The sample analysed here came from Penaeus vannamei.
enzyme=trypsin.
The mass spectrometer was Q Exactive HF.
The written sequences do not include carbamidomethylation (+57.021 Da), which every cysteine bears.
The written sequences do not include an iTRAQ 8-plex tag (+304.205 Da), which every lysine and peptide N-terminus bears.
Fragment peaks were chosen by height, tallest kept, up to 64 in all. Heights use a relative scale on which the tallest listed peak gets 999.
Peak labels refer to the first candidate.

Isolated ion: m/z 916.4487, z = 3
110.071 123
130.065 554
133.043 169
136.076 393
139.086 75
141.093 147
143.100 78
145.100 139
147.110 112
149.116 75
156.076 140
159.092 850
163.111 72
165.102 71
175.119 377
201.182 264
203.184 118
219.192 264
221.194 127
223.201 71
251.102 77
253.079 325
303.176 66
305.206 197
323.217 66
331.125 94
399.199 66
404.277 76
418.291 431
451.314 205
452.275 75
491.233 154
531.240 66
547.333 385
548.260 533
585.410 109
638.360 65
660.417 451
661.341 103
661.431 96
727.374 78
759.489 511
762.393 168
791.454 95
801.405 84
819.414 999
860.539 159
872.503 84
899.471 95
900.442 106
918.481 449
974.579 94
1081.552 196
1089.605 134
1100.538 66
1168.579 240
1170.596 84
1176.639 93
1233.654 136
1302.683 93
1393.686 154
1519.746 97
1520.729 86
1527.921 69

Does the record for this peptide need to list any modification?
No modification to report.

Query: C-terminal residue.
Residue: arginine (R).

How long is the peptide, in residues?
The peptide has 22 residues.

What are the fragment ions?
175.119 -> y1; 303.176 -> y2; 491.233 -> y4; 548.260 -> y5; 661.341 -> y6; 762.393 -> y7; 819.414 -> y8; 918.481 -> y9; 1081.552 -> y10; 1168.579 -> y11; 418.291 -> b1; 547.333 -> b2; 660.417 -> b3; 759.489 -> b4; 860.539 -> b5; 974.579 -> b6; 1089.605 -> b7; 1176.639 -> b8; 1233.654 -> b9; 1393.686 -> b10; 531.240 -> y5-17; 801.405 -> y8-18; 251.102 -> internal-SY; 331.125 -> internal-TND; 133.043 -> C(cam) immonium; 136.076 -> Y immonium; 159.092 -> W immonium

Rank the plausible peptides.
LEIVTNDSGCWSYVGTIGGMQR
Estimated confidence: 0.99

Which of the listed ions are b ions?
b1, b2, b3, b4, b5, b6, b7, b8, b9 and b10.

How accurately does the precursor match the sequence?
Referenced to the computed m/z of 916.4527, the error is -4.3 ppm.

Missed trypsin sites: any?
Zero missed sites.

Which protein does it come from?
Metalloendopeptidase (C7M84_020532, A0A3R7QAF3), residues 114 to 135.